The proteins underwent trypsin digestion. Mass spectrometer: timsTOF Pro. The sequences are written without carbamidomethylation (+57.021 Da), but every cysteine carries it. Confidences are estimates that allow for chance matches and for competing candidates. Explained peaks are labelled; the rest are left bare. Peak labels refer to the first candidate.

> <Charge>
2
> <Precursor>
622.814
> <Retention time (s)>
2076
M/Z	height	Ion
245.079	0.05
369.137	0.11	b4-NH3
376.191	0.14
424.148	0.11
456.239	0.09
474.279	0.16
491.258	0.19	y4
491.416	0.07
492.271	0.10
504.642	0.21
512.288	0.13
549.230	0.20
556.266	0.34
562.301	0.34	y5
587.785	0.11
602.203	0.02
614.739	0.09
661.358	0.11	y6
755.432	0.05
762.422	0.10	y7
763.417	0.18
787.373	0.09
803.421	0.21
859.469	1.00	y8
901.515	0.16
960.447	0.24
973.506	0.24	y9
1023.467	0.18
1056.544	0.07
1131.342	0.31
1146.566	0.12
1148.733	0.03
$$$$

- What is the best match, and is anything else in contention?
  1. VGDNPTVATGWK (prob. 99%)